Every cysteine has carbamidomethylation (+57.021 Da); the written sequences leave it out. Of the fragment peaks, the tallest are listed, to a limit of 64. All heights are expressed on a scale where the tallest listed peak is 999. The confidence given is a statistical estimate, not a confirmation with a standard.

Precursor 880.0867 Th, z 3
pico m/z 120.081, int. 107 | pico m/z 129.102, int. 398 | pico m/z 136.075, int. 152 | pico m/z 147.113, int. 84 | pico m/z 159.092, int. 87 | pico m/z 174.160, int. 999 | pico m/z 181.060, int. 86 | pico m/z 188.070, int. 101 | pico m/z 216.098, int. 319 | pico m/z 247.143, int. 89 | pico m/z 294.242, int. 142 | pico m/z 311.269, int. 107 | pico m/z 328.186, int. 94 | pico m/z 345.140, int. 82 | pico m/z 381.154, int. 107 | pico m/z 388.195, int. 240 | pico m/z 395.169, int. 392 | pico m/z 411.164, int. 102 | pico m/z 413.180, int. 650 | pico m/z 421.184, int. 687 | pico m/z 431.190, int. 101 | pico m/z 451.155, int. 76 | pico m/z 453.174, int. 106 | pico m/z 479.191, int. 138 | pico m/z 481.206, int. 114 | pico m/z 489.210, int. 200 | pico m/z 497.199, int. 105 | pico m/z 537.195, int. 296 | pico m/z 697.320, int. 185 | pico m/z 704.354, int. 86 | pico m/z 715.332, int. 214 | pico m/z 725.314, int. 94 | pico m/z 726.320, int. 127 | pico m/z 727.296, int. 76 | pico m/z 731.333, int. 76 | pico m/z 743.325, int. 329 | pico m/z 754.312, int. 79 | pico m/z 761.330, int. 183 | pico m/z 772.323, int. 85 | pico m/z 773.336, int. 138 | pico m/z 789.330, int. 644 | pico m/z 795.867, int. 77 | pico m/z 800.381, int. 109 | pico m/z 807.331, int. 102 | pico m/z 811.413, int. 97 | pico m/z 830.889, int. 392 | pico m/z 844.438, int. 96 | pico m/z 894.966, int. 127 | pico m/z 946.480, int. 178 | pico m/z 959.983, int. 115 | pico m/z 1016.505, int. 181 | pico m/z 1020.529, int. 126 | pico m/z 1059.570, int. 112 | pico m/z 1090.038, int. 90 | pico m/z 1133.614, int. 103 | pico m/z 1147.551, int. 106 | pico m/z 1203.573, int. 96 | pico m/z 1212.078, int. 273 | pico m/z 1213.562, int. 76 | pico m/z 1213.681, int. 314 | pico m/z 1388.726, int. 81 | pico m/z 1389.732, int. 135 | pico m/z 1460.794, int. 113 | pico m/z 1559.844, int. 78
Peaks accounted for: y1 = 147.113 | y6 = 704.354 | y8 = 946.480 | y9 = 1059.570 | y12 = 1388.726 | y15++ = 844.438 | y16++ = 894.966 | y18++ = 1016.505 | y19++ = 1090.038 | y20++ = 1147.551 | y21++ = 1212.078 | b2 = 216.098 | b3 = 345.140 | y1-H2O = 129.102 | y21-NH3++ = 1203.573 | imm F = 120.081 | y12 13C = 1389.732
Leading candidate: SQEDFNETEGLSELIELAQDDKK
Assignment confidence: 0.99
Runners-up: none
Modifications: none
Formula: C111H176N28O46
Calculated monoisotopic mass: 2637.2294 Da
Precursor error: +3.4 ppm
Matched intensity: 22%
Bond coverage: 11 of 22
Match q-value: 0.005
Protein match: Hsp70 nucleotide exchange factor FES1 (FES1, Q59NN8)
Organism: Candida albicans
Residues the ladder does not order: S1-Q2, N6-E7, E9-L11, S12-L14, E16-L17, A18-K22

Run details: The sample was sourced from Candida albicans. Recorded for this sample: strain: SC5314; material: biofilm-derived extracellular vesicles; medium: RPMI 1640 with HEPES; time: 48 h biofilm growth. Cleaved with trypsin. These spectra were measured on Q Exactive HF.